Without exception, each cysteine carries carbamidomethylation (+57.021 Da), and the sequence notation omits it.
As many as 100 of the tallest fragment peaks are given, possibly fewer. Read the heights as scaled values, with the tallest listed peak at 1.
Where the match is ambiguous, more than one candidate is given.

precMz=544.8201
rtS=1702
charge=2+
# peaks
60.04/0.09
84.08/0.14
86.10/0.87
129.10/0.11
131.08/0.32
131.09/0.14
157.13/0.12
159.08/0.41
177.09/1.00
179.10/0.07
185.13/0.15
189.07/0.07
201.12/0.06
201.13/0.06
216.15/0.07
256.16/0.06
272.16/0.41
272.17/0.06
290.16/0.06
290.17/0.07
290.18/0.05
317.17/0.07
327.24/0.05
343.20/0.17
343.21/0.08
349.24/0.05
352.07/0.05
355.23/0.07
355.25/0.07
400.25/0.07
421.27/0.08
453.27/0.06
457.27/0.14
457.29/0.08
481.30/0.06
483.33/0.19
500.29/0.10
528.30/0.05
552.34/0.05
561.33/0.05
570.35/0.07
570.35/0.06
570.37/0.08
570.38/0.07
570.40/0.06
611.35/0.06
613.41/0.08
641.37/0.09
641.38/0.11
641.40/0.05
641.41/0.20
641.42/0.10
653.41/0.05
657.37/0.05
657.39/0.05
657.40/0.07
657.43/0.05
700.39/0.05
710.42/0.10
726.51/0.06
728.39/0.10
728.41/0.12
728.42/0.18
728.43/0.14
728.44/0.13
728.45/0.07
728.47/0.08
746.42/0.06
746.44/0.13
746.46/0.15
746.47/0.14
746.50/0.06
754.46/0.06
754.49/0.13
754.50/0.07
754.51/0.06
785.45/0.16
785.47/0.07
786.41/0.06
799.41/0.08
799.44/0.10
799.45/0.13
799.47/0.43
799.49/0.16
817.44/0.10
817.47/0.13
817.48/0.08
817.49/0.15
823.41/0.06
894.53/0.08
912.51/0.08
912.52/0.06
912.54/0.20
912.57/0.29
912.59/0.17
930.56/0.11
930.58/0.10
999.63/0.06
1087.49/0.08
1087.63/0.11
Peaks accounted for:
177.09	y2+
290.17	y3+
746.44	y8+
817.48	y9+
930.56	y10+
159.08	b2+
272.16	b3+
343.20	b4+
657.39	b7+
728.43	b8+
799.47	b9+
912.54	b10+
500.29	b11++
641.40	y7-H2O+
457.27	y10-NH3++
710.42	b8-H2O+
894.53	b10-H2O+
60.04	a1+
131.08	a2+
157.13	internal AL-CO
185.13	internal AL
256.16	internal ALA
86.10	imm(L/I)
Peptide candidates:
* SALASKVAALSA | confident, 99%
PTMs: none; Chemical formula: C47H85N13O16; Explained intensity: 43%; Bonds covered: 8 of 11; Protein match: Small ribosomal subunit protein bS20 (rpsT, A0ABM9GV74); Taxon: Streptomyces globisporus; Order not shown by the fragments: S1-A2, S5-V7

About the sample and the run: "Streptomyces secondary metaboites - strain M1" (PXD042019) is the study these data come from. The sample under study is from Streptomyces globisporus. Conditions of this sample: strain: M1 (rhizosphere isolate); material: mycelium (intracellular proteins); time: 3 days; extract: tryptic/Lys-C peptides of TCA-precipitated protein. Proteolytic enzyme: trypsin. Data were collected on TripleTOF 5600.